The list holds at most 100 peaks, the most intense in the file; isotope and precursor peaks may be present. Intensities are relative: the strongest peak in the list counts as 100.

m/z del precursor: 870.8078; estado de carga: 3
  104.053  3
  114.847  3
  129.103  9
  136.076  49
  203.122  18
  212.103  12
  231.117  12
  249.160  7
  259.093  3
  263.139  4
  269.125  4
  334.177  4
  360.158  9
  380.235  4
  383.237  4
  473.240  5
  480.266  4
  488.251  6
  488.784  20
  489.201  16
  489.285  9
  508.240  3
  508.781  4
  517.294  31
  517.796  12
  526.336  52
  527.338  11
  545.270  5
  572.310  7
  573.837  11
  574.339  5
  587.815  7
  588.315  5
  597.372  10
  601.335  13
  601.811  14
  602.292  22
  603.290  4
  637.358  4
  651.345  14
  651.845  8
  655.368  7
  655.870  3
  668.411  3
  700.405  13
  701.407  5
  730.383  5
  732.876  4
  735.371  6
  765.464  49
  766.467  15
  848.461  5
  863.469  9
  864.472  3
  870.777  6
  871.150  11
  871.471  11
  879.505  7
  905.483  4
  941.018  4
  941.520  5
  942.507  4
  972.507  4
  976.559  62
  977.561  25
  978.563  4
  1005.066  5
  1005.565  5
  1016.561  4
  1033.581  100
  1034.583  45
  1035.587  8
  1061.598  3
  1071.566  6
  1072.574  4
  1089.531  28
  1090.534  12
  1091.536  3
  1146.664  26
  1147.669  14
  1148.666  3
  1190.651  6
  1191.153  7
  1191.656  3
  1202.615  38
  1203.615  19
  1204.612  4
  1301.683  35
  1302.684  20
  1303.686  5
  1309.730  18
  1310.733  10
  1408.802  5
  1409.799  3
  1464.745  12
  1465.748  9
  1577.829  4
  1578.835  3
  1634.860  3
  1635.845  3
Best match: MVEEIKPDFIVYIGPNPAAPGPKK - 0.99
Modified residues: none | Formula: C122H192N28O33S | Calculated mass: 2609.3927 Da | Precursor mass error: +3.4 ppm | Matched intensity: 89% | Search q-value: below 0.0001 | Source protein: F420-dependent methylenetetrahydromethanopterin dehydrogenase (mtd, Q6M099) | Residues: 55-78 | Neutral mass: 2609.402 Da | Order not shown by the fragments: M1-V2, P7-F9, P20-K24
Ions assigned: 104.053 = immonium M | 129.103 = y_1-H2O | 136.076 = immonium Y | 203.122 = a_2 | 212.103 = internal-PN | 231.117 = b_2 | 259.093 = internal-EE | 263.139 = internal-VY | 269.125 = internal-GPN | 334.177 = internal-YIG | 360.158 = b_3 | 383.237 = y_8++ | 473.240 = internal-PDFI | 480.266 = y_10-NH3++ | 488.251 = internal-KPDF | 488.784 = y_10++ | 489.201 = b_4 | 489.285 = y_10++ M+1 | 508.781 = y_11-NH3++ | 517.294 = y_11++ | 517.796 = y_11++ M+1 | 526.336 = y_5 | 527.338 = y_5 M+1 | 545.270 = b_9++ | 572.310 = internal-PDFIV | 573.837 = y_12++ | 574.339 = y_12++ M+1 | 597.372 = y_6 | 601.811 = b_10++ | 602.292 = b_5 | 603.290 = b_5 M+1 | 651.345 = b_11++ | 651.845 = b_11++ M+1 | 655.368 = y_13++ | 655.870 = y_13++ M+1 | 668.411 = y_7 | 730.383 = b_6 | 732.876 = b_12++ | 735.371 = internal-PDFIVY | 765.464 = y_8 | 766.467 = y_8 M+1 | 879.505 = y_9 | 941.018 = y_18++ | 941.520 = y_18++ M+1 | 976.559 = y_10 | 977.561 = y_10 M+1 | 978.563 = y_10 M+2 | 1005.066 = y_19++ | 1005.565 = y_19++ M+1 | 1016.561 = y_11-NH3 | 1033.581 = y_11 | 1034.583 = y_11 M+1 | 1035.587 = y_11 M+2 | 1089.531 = b_9 | 1090.534 = b_9 M+1 | 1091.536 = b_9 M+2 | 1146.664 = y_12 | 1147.669 = y_12 M+1 | 1148.666 = y_12 M+2 | 1190.651 = y_22++ | 1191.153 = y_22++ M+1 | 1191.656 = y_22++ M+2 | 1202.615 = b_10 | 1203.615 = b_10 M+1 | 1204.612 = b_10 M+2 | 1301.683 = b_11 | 1302.684 = b_11 M+1 | 1303.686 = b_11 M+2 | 1309.730 = y_13 | 1310.733 = y_13 M+1 | 1408.802 = y_14 | 1409.799 = y_14 M+1 | 1464.745 = b_12 | 1465.748 = b_12 M+1 | 1577.829 = b_13 | 1578.835 = b_13 M+1 | 1634.860 = b_14

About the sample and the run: The study covers Nitratidesulfovibrio vulgaris str. Hildenborough and Methanococcus maripaludis S2. Sample details: treatment: monoculture; material: whole cells; medium: CCMA medium, anaerobic, 37 °C; time: stationary phase. Proteins were digested with trypsin. Instrument = Orbitrap Exploris 480; fragmentation = HCD.